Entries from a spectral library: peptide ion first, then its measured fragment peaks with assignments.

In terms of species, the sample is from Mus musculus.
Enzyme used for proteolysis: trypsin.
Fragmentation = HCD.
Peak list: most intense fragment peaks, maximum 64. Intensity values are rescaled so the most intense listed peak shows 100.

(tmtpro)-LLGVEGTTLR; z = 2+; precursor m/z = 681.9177
120.081 6
136.076 7
158.093 7 y1-NH3
168.113 11
175.119 20 y1
184.108 6
196.109 4
230.171 5
232.177 4
233.180 9
249.160 7
250.119 4
271.177 3 y2-NH3
305.214 12 tag ion
315.183 3
385.188 5
388.289 4
390.304 7 a1
404.283 4
418.299 24 b1
451.321 19
479.759 4
531.384 11 b2
540.282 10
547.320 29 y5
548.374 5
579.379 8
588.405 7 b3
634.403 4
650.415 13
659.906 10
672.914 8 precursor-H2O(2+)
676.361 4 y6
687.474 9 b4
763.501 9
797.462 3
816.515 13 b5
832.451 22 y8
849.438 3
863.626 3
873.539 5 b6
891.557 3
945.536 29 y9
958.589 3
959.589 4
974.582 3 b7
1054.229 3
1057.624 6 b8-H2O
1075.630 4 b8
1130.648 6
1133.667 4
1158.670 4
1167.706 6
1184.673 8
1188.702 3
1189.692 5
1200.701 12
1201.691 70
1202.693 100
1205.701 41
1207.710 37
1231.692 5
1235.714 4
1281.019 3
Confidence: secure, 99%

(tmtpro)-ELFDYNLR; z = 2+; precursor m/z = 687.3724
120.081 8 immonium F
136.076 27 immonium Y
158.093 5 y1-NH3
159.092 14
175.119 16 y1
230.170 15
233.180 13
305.215 16 tag ion
342.704 5
376.252 13
388.288 5
404.283 6
434.258 14 b1
451.321 25
538.363 11
547.341 13 b2
550.316 6
565.310 52 y4
570.784 7
580.363 13
595.875 49
651.376 7
651.710 11
693.448 7
694.407 6 b3
697.383 6
702.446 7
767.441 5
780.938 7
805.433 7
806.533 6
809.437 36 b4
814.438 9
869.432 33
896.492 5
914.503 7
915.581 5
917.589 5
919.614 5
940.487 13 y7
941.010 6
941.508 10
949.024 7
949.521 42
950.021 77
951.525 64
964.519 5
972.497 6 b5
984.457 8
1029.606 8
1030.611 8
1032.616 6
1033.616 9
1085.614 5
1086.543 8 b6
1123.534 7
1195.580 10
1212.601 52
1212.698 6
1213.601 100
1213.694 8
1216.610 13
1219.619 7
1242.602 6
Confidence: secure, 99%

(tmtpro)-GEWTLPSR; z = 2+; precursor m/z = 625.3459
121.063 2
157.098 3 internal-PS-CO
157.109 2 y1-H2O
158.093 6 y1-NH3
159.093 3 immonium W
168.114 2
175.120 34 y1
184.109 2
185.093 5 internal-PS
202.120 5
230.172 10
232.178 4
233.182 5
245.126 6 y2-NH3
262.152 2 y2
299.173 5
305.216 3 tag ion
324.169 5
341.195 2 y3-H2O
342.179 51 y3-NH3
359.206 28 y3
362.238 6 b1
455.265 4 y4-NH3
463.286 4 a2
472.291 10 y4
491.281 23 b2
548.376 2
573.340 6 y5
603.338 16
610.348 2
616.345 28 precursor-H2O(2+)
631.343 3
649.366 4 a3
677.362 12 b3
731.357 2
734.382 5
750.417 3 a4
759.419 33 y6
760.398 11 b4-H2O
778.411 33 b4
847.467 3
863.501 6 a5
873.485 10 b5-H2O
888.462 4 y7
891.495 35 b5
945.484 5
1002.508 2
1017.518 5
1020.529 10
1045.529 2
1070.546 2
1071.534 8
1074.543 7
1075.568 5
1076.550 4
1077.551 5
1087.561 5
1088.557 48
1089.556 100
1091.566 47
1092.566 64
1094.574 52
1117.556 4
1118.555 8
Confidence: secure, 99%

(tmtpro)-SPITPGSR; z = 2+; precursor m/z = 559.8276
155.082 3
158.093 4 y1-NH3
171.113 2
175.119 21 y1
183.149 3
199.108 2
230.170 7
233.180 2
241.129 2
242.114 4 internal-PGS
245.124 2 y2-NH3
259.140 4 y5(2+)
305.214 5 tag ion
312.192 5 internal-PIT
356.193 5
364.252 5 a1
374.236 2
392.247 35 b1
399.199 31 y4-NH3
416.225 16 y4
417.256 2
500.246 4 y5-NH3
517.274 4 y5
535.819 7
537.815 24
544.825 6
548.373 7
550.824 21 precursor-H2O(2+)
574.390 4 a3
602.384 19 b3
659.405 3
675.437 4 a4
683.385 3
685.423 5 b4-H2O
703.432 37 b4
710.382 3 y7-NH3
727.410 46 y7
814.442 9
833.507 2
857.510 3 b6
886.478 6
889.487 13
913.485 4
914.490 5
917.494 3
918.497 3
919.506 3
939.497 4
940.490 8
943.499 4
944.531 5 b7
945.504 5
956.516 32
957.513 80
958.513 100
961.524 50
962.528 57
963.531 67
984.511 2
985.507 3
986.510 4
987.512 4
988.515 5
990.522 5
Confidence: probable, 95%